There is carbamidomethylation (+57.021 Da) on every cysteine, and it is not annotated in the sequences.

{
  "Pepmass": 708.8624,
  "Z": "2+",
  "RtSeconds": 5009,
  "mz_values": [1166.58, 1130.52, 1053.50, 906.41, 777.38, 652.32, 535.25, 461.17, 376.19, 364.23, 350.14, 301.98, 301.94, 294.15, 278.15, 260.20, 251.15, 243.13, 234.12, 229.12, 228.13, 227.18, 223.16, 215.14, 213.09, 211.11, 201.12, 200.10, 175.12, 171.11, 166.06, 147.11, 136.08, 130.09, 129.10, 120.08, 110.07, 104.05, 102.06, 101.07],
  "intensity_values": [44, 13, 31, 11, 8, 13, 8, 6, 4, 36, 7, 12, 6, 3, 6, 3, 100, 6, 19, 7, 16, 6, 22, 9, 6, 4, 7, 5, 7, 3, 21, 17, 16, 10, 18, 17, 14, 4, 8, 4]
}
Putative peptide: LHLFELEQEMK
How sure: confident, 99%
Calculated monoisotopic mass: 1415.7119 Da
Share of listed intensity explained: 69%
Bonds covered: 8 of 10
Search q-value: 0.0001
Measured neutral mass: 1415.710 Da
Stretches of unproven order: L6-E7, Q8-E9
Interpreted peaks: {"251.15": "b2+", "1166.58": "y9+", "364.23": "b3+", "1053.50": "y8+", "223.16": "a2+", "129.10": "y1-H2O+", "147.11": "y1+", "120.08": "immonium F", "110.07": "immonium H", "652.32": "y10++", "906.41": "y7+", "130.09": "y1-NH3+", "215.14": "internal-EL-CO", "102.06": "immonium E", "777.38": "y6+", "535.25": "y4+", "278.15": "y2+", "243.13": "internal-EL", "104.05": "immonium M", "101.07": "immonium Q"}

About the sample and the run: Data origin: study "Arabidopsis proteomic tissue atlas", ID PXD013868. The sample is from Arabidopsis thaliana. Recorded for this sample: strain: Columbia-0; genotype: wild type. Digested with trypsin. Precursors were fragmented using HCD; instrument: Q Exactive HF.